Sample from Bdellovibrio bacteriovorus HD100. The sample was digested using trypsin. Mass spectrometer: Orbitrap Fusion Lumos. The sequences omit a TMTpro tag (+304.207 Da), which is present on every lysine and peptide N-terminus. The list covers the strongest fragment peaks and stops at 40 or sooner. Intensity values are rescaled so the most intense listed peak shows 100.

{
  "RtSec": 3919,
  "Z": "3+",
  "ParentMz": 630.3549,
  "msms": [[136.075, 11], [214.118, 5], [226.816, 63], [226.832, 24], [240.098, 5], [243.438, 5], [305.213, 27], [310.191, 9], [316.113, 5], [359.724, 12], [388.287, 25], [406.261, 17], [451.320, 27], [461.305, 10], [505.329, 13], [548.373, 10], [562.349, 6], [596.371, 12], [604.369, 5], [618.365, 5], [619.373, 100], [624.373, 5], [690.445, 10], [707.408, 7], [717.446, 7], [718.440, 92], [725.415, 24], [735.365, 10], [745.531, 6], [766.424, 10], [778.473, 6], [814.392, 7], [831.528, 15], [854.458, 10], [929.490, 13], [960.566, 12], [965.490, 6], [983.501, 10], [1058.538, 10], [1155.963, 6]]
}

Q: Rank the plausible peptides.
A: TVNVIEYKEEG - 99%

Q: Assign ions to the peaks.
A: y4 (766.424), y5 (929.490), y6 (1058.538), b1 (406.261), b2 (505.329), b3 (619.373), b4 (718.440), b5 (831.528), b6 (960.566), b8²⁺ (778.473), y3-H2O (316.113), a4 (690.445), internal VN (214.118), internal KE (562.349), internal YK (596.371), internal EYK-H2O (707.408), internal EYK (725.415), internal EYKE (854.458), immonium Y (136.075), intact tag (305.213)

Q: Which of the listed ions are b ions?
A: b1, b2, b3, b4, b5, b6 and b8.

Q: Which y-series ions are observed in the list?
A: y4, y5 and y6.